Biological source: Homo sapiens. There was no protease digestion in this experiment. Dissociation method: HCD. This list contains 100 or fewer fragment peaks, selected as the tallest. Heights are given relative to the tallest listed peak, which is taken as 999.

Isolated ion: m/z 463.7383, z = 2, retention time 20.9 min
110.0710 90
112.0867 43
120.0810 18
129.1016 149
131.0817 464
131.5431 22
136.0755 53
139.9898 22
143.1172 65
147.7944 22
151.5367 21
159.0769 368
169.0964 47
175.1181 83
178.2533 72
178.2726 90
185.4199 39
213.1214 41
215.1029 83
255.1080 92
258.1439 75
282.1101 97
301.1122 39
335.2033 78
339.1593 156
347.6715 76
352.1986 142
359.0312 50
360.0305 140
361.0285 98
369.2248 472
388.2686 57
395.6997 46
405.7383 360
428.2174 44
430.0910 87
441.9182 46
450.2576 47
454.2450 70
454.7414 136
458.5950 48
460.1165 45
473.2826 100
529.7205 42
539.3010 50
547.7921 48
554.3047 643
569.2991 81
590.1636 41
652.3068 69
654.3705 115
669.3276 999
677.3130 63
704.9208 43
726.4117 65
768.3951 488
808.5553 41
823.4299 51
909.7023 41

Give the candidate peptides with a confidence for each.
SAVDGQPPR [99%]

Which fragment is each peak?
- immonium R-NH3, 112.0867
- a2, 131.0817
- b2, 159.0769
- y1, 175.1181
- internal VD, 215.1029
- b3, 258.1439
- internal DGQ, 301.1122
- y3-NH3, 352.1986
- y3, 369.2248
- y5, 554.3047
- y6-NH3, 652.3068
- y6, 669.3276
- y7, 768.3951